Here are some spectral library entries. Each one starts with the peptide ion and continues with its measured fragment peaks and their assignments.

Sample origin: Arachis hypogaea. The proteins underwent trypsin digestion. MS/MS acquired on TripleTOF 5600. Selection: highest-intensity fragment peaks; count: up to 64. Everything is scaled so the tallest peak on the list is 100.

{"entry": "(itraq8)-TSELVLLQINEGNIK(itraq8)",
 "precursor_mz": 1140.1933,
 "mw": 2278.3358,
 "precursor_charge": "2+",
 "MZ": [141.096, 143.108, 145.111, 175.123, 201.183, 219.190, 219.205, 259.101, 305.222, 388.246, 405.365, 406.261, 418.293, 451.313, 451.346, 493.293, 564.392, 622.328, 707.406, 731.445, 735.396, 735.426, 735.445, 735.487, 743.338, 830.515, 832.466, 834.470, 834.500, 835.453, 864.514, 947.546, 947.580, 978.495, 978.531, 978.569, 1060.606, 1060.641, 1060.671, 1091.627, 1131.167, 1131.636, 1150.604, 1188.664, 1188.705, 1189.692, 1189.734, 1201.642, 1202.655, 1219.666, 1219.704, 1301.740, 1301.775, 1332.742, 1332.800, 1415.813, 1445.812, 1445.873, 1446.849, 1450.695, 2260.258, 2279.129, 2279.281, 2279.345],
 "h": [2, 4, 2, 2, 4, 2, 4, 1, 2, 3, 2, 4, 3, 10, 2, 2, 2, 10, 3, 2, 3, 8, 3, 3, 2, 2, 2, 10, 6, 2, 2, 8, 5, 2, 6, 3, 2, 6, 2, 5, 5, 5, 2, 2, 3, 2, 2, 2, 2, 2, 4, 1, 6, 2, 2, 2, 4, 2, 4, 2, 10, 10, 100, 44],
 "annotation": ["", "", "", "", "", "", "", "", "", "", "", "b1", "", "y1", "", "b2", "y2", "b3", "", "", "", "b4", "", "", "", "", "", "", "b5", "", "y5", "", "b6", "", "", "y6", "", "b7", "", "y7", "precursor-H2O 2+", "", "", "", "b8", "", "", "", "y8-NH3", "", "y8", "", "b9", "", "y9", "b10", "", "y10", "", "", "", "", "", "precursor"]}
Estimated confidence: 0.99

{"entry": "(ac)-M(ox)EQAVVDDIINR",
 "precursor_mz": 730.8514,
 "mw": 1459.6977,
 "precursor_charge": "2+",
 "MZ": [133.065, 136.080, 141.102, 143.107, 145.110, 163.114, 175.123, 190.058, 201.188, 212.071, 213.055, 219.197, 223.110, 230.087, 240.099, 247.111, 251.107, 255.096, 258.107, 259.095, 278.120, 288.210, 289.162, 304.139, 305.215, 312.174, 336.123, 417.289, 418.302, 447.155, 451.313, 480.172, 515.326, 518.187, 518.205, 532.322, 548.368, 619.355, 630.348, 630.372, 714.416, 732.456, 733.424, 745.390, 801.474, 819.472, 844.428, 844.456, 943.498, 943.534, 948.528, 966.528, 972.558, 1014.565, 1015.547, 1035.521, 1035.557, 1053.545, 1142.610, 1156.689, 1157.657, 1198.599, 1459.851, 1460.959],
 "h": [28, 87, 24, 22, 27, 24, 30, 63, 38, 22, 27, 41, 41, 24, 27, 35, 28, 28, 20, 25, 28, 21, 33, 23, 24, 20, 20, 32, 32, 25, 46, 20, 39, 66, 54, 80, 20, 32, 24, 27, 22, 21, 23, 59, 29, 74, 61, 100, 35, 60, 22, 30, 22, 46, 38, 44, 28, 33, 20, 21, 21, 28, 81, 28],
 "annotation": ["", "", "", "", "", "", "", "", "", "", "", "", "", "", "", "", "", "b2-CH4SO", "", "", "", "", "y2", "", "", "", "", "", "", "b3", "", "", "y4", "b4", "", "", "", "", "y5", "", "", "", "", "y6", "", "", "", "y7", "", "y8", "", "", "", "y9", "", "", "", "", "y10", "", "", "", "", ""]}
Estimated confidence: 0.99

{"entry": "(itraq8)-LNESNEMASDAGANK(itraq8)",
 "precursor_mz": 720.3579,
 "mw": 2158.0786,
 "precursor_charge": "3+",
 "MZ": [126.055, 127.040, 138.054, 143.103, 145.049, 145.103, 147.107, 153.109, 163.059, 163.106, 168.066, 186.075, 201.184, 203.185, 204.084, 219.189, 219.200, 221.195, 305.210, 323.237, 328.141, 408.258, 409.198, 418.297, 436.251, 439.244, 442.273, 449.260, 451.311, 451.331, 467.253, 467.272, 477.267, 508.280, 532.337, 565.362, 593.328, 601.329, 606.401, 629.313, 629.335, 661.359, 661.389, 693.418, 729.396, 748.436, 764.448, 791.380, 833.446, 862.453, 862.492, 863.444, 879.486, 917.990, 963.513, 991.459, 991.493, 991.501, 991.535, 1077.529, 1122.538, 1123.530, 1631.863, 1631.930],
 "h": [35, 60, 88, 64, 56, 67, 32, 92, 64, 39, 32, 32, 64, 53, 39, 60, 28, 28, 86, 25, 24, 24, 25, 60, 25, 22, 54, 25, 83, 28, 32, 100, 24, 32, 28, 53, 22, 42, 28, 28, 28, 28, 36, 50, 28, 31, 42, 22, 23, 75, 26, 21, 25, 25, 28, 25, 33, 92, 28, 42, 21, 36, 49, 53],
 "annotation": ["", "", "", "", "", "", "", "", "", "", "", "", "", "", "", "", "", "", "whole tag", "", "", "", "", "b1", "", "", "", "", "y1", "", "", "", "", "", "b2", "y2", "", "", "", "", "", "", "b3", "y4", "", "", "y5", "", "", "b5", "", "", "y6", "", "", "", "", "b6", "", "", "b7", "", "", ""]}
Estimated confidence: 0.99